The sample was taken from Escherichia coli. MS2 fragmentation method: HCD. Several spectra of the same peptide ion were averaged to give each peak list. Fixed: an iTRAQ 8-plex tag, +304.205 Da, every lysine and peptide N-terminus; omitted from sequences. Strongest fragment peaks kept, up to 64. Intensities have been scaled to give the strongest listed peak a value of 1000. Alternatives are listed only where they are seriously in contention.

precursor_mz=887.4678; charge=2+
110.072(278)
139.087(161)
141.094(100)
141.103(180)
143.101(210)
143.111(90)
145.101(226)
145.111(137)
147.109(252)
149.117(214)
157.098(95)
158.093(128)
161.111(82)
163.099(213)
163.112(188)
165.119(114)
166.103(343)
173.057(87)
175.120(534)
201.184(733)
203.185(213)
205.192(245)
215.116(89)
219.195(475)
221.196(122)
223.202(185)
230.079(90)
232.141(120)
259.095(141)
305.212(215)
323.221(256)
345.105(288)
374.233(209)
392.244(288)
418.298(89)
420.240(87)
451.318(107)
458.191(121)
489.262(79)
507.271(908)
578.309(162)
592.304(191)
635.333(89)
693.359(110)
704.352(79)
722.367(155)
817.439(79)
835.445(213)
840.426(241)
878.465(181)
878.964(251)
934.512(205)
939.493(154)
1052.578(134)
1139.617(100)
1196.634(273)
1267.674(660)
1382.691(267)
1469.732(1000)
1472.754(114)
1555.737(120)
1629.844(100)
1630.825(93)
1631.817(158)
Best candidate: SDAGSLVFTSSSVGR
Assignment confidence: firm
Elemental formula: C68[13C]7H124N21[15N]O27
Theoretical neutral mass: 1772.9211 Da
Matched intensity: 43%
Backbone bonds with an ion: 11 of 14
Order not shown by the fragments: S10-V13
Peak identities: 507.271 -> b2, 1267.674 -> y13, 175.120 -> y1, 392.244 -> b1, 1196.634 -> y12, 1382.691 -> y14, 878.964 -> prec-NH3(2+), 840.426 -> y8, 305.212 -> cleaved tag, 835.445 -> b6, 934.512 -> b7, 592.304 -> y6, 878.465 -> prec-H2O(2+), 578.309 -> b3, 722.367 -> b5, 939.493 -> y9, 1052.578 -> y10, 158.093 -> y1-NH3, 232.141 -> y2, 693.359 -> y7, 1139.617 -> y11, 157.098 -> VG internal, 215.116 -> y2-NH3, 635.333 -> b4, 704.352 -> b5-H2O, 489.262 -> b2-H2O, 817.439 -> b6-H2O